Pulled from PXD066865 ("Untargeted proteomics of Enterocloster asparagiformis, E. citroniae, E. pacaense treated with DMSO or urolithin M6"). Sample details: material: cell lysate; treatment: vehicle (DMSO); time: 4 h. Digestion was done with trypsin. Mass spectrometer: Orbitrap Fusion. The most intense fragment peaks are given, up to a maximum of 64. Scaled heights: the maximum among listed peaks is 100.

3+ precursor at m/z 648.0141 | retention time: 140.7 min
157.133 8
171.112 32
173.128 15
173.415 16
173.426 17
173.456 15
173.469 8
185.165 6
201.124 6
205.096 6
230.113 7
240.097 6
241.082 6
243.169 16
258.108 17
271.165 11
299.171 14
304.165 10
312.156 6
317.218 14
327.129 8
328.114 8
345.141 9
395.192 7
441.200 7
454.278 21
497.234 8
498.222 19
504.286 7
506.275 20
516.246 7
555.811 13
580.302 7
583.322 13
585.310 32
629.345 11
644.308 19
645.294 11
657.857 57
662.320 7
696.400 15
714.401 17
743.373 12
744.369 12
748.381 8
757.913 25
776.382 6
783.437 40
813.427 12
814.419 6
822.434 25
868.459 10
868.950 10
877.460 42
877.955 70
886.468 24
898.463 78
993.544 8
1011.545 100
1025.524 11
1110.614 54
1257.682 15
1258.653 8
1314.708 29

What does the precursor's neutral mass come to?
Neutral mass: 1941.020 Da; formula: (m/z − 1.00728) × 3.

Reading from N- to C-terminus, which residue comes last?
The residue is lysine (K).

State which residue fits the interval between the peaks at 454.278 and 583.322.
Measured gap 129.044 versus residue mass 129.043: a match to glutamate (E).

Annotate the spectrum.
ion	m/z
y3 +GLK	317.22
y4 +H	454.28
y5 +E	583.32
y6 +L	696.40
y7 +S	783.44
y8 +D	898.46
y9 +L	1011.55
y9++	506.28
y10 +V	1110.61
y10++	555.81
y11 +F	1257.68
y11++	629.35
y12 +G	1314.71
y12++	657.86
y13++ +L	714.40
y14++ +S	757.91
y15++ +E	822.43
y16++ +Q	886.47
b2 +AV	171.11
b3 +Q	299.17
y2-NH3	243.17
y9-H2O	993.54
y16-H2O++	877.46
y16-NH3++	877.96
b5-H2O	497.23
b5-NH3	498.22
b8-H2O	814.42
internal-SL-CO	173.13
internal-SL	201.12
internal-GF	205.10
internal-QE-CO	230.11
internal-QE-H2O	240.10
internal-QE	258.11
internal-GFV	304.17
internal-QES-H2O	327.13
internal-QES	345.14

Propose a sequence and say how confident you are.
AVQESLGFVLDSLEHGLK
Posterior probability: 0.99

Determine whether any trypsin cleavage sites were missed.
No missed sites.

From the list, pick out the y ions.
y3, y4, y5, y6, y7, y8, y9, y10, y11, y12, y13, y14, y15 and y16.

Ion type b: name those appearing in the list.
b2 and b3.

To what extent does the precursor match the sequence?
Error in ppm: -0.1 (calculated m/z 648.0142).